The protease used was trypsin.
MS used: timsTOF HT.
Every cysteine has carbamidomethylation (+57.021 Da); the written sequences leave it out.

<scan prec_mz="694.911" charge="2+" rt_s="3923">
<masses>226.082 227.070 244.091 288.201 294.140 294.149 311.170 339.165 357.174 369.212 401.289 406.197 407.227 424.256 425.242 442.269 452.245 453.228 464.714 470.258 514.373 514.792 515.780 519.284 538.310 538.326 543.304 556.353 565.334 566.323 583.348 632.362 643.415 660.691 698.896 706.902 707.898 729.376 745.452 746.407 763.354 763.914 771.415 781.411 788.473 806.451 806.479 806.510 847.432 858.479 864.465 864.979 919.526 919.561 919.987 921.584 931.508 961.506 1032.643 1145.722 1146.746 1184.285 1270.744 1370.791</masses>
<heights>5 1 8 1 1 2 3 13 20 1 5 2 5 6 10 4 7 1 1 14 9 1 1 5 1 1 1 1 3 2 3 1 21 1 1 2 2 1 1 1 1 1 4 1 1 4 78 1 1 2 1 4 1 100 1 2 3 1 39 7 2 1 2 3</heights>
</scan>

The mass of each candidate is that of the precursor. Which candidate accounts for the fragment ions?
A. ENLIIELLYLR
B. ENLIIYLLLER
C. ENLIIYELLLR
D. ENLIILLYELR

Candidate C. b and y ions with a match: 9 for A, 10 for B, 13 for C and 9 for D.

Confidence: almost certain
Interpreted peaks: y7 = 919.561, y6 = 806.479, y8 = 1032.643, y5 = 643.415, b3 = 357.174, b4 = 470.258, b3-H2O = 339.165, y4 = 514.373, b2 = 244.091, b4-H2O = 452.245, y9 = 1145.722, internal-IIYE = 519.284, b2-H2O = 226.082, y3 = 401.289, a4 = 442.269, b5-H2O = 565.334, b5 = 583.348, b5-NH3 = 566.323, internal-IYE = 406.197, y2 = 288.201, b6-NH3 = 729.376, b6 = 746.407, b4-NH3 = 453.228, b2-NH3 = 227.070, y6-H2O = 788.473